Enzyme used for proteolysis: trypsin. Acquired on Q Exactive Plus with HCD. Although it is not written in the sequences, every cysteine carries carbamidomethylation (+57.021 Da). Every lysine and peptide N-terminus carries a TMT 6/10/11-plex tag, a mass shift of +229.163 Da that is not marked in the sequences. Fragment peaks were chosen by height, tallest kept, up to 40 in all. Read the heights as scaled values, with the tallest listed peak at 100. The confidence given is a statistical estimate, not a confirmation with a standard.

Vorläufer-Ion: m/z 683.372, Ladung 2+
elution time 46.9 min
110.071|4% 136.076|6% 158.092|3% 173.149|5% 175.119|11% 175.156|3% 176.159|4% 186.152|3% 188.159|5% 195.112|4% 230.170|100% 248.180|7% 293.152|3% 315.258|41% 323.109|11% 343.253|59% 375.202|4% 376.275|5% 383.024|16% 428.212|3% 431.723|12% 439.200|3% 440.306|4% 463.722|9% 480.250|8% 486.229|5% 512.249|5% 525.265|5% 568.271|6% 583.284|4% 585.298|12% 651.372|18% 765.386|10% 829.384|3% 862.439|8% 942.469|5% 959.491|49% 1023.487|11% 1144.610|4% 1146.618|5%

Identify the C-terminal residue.
R, arginine.

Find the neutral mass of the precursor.
(m/z − 1.00728) × 2 = 1364.729 Da.

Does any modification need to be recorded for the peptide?
Yes. The peptide carries the following: oxidation on M5.

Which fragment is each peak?
- y1-NH3, 158.092
- y1, 175.119
- tag ion, 230.170
- y5++, 293.152
- a1, 315.258
- b1, 343.253
- y8-CH4SO++, 431.723
- internal-PPPM(+15.99), 439.200
- b2, 440.306
- y8++, 463.722
- y9-CH4SO++, 480.250
- y9++, 512.249
- y5-NH3, 568.271
- y5, 585.298
- prec-CH4SO++, 651.372
- y7-CH4SO, 765.386
- y7, 829.384
- y8-CH4SO, 862.439
- y9-CH4SO, 959.491
- y9, 1023.487

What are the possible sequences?
LPPPM(+15.99)PPSER - 0.99

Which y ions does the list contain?
y1, y5, y7, y8 and y9.

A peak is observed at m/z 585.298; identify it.
The peak at m/z 585.298 is assigned to y5, which represents the last 5 residues (PPSER), charge 1+.

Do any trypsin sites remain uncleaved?
No missed sites.